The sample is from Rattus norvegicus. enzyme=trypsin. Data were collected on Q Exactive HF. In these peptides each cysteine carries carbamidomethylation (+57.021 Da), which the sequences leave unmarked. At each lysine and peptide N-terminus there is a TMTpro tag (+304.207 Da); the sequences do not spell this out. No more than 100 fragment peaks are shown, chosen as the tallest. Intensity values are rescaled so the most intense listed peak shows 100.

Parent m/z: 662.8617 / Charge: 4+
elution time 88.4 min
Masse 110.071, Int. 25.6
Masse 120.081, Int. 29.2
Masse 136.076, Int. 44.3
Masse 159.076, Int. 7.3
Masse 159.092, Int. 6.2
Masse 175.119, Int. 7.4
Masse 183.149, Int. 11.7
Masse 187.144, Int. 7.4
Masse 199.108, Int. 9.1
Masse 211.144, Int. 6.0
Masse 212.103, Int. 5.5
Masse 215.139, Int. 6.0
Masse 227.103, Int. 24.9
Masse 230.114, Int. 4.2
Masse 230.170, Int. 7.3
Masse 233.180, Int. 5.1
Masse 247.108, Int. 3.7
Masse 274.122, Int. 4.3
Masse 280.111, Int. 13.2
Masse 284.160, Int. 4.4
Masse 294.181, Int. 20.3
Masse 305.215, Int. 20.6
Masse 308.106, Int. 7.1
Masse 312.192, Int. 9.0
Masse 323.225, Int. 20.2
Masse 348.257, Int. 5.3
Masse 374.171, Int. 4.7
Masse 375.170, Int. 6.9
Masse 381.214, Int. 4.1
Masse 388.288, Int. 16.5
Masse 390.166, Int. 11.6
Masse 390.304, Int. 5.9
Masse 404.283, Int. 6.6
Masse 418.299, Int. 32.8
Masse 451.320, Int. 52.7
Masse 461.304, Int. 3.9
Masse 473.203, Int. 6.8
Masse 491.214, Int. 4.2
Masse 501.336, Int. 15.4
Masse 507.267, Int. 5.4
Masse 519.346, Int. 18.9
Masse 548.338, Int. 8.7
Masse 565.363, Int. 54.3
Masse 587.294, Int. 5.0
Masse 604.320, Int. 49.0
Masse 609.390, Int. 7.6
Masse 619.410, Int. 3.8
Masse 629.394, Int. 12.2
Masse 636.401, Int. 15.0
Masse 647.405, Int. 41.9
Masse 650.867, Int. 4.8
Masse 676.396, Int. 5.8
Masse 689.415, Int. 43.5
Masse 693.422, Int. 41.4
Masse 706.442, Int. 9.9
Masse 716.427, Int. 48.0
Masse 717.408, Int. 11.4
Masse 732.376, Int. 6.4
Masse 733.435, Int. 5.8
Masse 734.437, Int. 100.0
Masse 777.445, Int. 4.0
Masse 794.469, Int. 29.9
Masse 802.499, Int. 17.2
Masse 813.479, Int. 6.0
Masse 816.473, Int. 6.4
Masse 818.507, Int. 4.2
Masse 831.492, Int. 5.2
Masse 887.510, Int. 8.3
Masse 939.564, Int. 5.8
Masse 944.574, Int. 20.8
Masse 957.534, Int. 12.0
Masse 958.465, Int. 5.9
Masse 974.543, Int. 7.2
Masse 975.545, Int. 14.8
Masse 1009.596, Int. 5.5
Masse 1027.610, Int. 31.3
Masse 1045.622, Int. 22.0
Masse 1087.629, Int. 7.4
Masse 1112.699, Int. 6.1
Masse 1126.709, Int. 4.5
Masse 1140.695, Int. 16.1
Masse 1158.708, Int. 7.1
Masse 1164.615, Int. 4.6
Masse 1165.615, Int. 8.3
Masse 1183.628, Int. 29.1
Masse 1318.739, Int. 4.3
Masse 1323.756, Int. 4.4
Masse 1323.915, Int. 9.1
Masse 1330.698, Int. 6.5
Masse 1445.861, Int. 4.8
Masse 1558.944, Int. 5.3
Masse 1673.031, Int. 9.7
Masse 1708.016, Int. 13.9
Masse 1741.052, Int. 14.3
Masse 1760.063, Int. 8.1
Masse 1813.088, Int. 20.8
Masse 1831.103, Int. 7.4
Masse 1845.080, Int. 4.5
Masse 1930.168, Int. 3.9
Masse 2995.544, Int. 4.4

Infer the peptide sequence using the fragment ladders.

Precursor neutral mass is 2647.418 Da (m/z 662.8617, charge state 4+).

Stepping through the y ions from the C-terminus, beginning from water plus a proton (19.018):
y1 451.320: +432.302 = K(+304.21)
y2 565.363: +114.043 = N
y3 636.401: +71.038 = A
y4 693.422: +57.021 = G
y5 794.469: +101.047 = T
y6 957.534: +163.065 = Y
y8 1183.628: +226.094 = a gap that fits E + P (order open)
y9 1330.698: +147.070 = F
Step from the last y ion to MH+: 1317.73 = residues left unassigned

Here is the b series, read from the N-terminus and starting from a proton (1.007):
b1 418.299: +417.292 = L/I with the terminal +304.21
b2 519.346: +101.047 = T
b3 647.405: +128.059 = Q
b4 734.437: +87.032 = S
b5 831.492: +97.055 = P
b6 944.574: +113.082 = L/I
b7 1045.622: +101.048 = T
b8 1158.708: +113.086 = L/I
b9 1318.739: +160.031 = C(+57.02)

Result: LTQSPLTLCF{226.094}YTGANK, incomplete where a mass is shown. Any L could be I.

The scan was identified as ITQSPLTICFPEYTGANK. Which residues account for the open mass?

PE weighs 226.095, for the gap of 226.094.
The whole peptide comes to 2647.418 Da, against 2647.418 measured.

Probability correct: 99%
Ion assignments:
* 120.08 = imm(F)
* 136.08 = imm(Y)
* 159.08 = int. TG
* 183.15 = int. PL-CO
* 187.14 = int. LT-CO
* 199.11 = int. PE-CO
* 211.14 = int. PL
* 212.10 = int. TQ-H2O
* 215.14 = int. LT
* 227.10 = int. PE
* 230.11 = int. TQ
* 274.12 = int. IC
* 280.11 = int. CF-CO
* 294.18 = int. PLT-H2O
* 305.22 = whole tag
* 308.11 = int. CF
* 312.19 = int. PLT
* 374.17 = int. FPE
* 375.17 = int. TIC
* 390.17 = int. PEY
* 390.30 = a_1
* 418.30 = b_1
* 451.32 = y_1
* 491.21 = int. PEYT
* 501.34 = b_2-H2O
* 519.35 = b_2
* 548.34 = y_2-NH3
* 565.36 = y_2
* 619.41 = a_3
* 629.39 = b_3-H2O
* 636.40 = y_3
* 647.41 = b_3
* 676.40 = y_4-NH3
* 693.42 = y_4
* 706.44 = a_4
* 716.43 = b_4-H2O
* 717.41 = b_4-NH3
* 732.38 = int. PLTICF
* 734.44 = b_4
* 777.45 = y_5-NH3
* 794.47 = y_5
* 813.48 = b_5-H2O
* 831.49 = b_5
* 944.57 = b_6
* 957.53 = y_6
* 1027.61 = b_7-H2O
* 1045.62 = b_7
* 1140.70 = b_8-H2O
* 1158.71 = b_8
* 1165.62 = y_8-H2O
* 1183.63 = y_8
* 1318.74 = b_9
* 1330.70 = y_9